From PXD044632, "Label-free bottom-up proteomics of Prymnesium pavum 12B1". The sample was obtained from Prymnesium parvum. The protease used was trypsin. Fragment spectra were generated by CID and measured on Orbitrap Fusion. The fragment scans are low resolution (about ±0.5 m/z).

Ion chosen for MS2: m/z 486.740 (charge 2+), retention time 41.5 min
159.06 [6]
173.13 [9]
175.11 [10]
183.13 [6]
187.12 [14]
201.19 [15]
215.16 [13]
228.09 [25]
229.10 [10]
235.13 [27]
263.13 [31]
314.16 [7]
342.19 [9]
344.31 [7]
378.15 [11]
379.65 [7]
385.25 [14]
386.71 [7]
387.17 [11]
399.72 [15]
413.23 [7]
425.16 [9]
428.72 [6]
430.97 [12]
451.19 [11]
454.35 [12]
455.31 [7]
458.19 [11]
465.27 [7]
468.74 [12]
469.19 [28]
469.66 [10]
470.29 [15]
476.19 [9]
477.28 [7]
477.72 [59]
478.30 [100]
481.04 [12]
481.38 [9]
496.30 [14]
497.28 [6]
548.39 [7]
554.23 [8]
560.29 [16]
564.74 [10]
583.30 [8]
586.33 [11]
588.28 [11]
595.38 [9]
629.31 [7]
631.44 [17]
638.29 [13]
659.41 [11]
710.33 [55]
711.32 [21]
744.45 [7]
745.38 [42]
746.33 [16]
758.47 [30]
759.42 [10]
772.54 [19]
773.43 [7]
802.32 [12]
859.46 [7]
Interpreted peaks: y1 +R at 175.11; y3 +YS at 425.16; y4 +A at 496.30; y5 +V at 595.38; y6 +D at 710.33; b2 +YV at 263.13; b3 +D at 378.15; b5 +VA at 548.39; a2 at 235.13; precursor-18^2+ at 477.72; y4 isotope at 497.28
Sequence: YVDVAYSR
Certainty: 99%
Elemental formula: C44H65N11O14
Monoisotopic mass: 971.4712 Da
Explained intensity: 24%
Bonds covered: 5 of 7
Protein match: ubiquitinyl hydrolase 1 (AB1Y20_019635, A0AB34JUM4)
Location: 4843-4850
Taxon: Prymnesium parvum
Precursor neutral mass: 971.465 Da
Residues the ladder does not order: Y1-V2, Y6-S7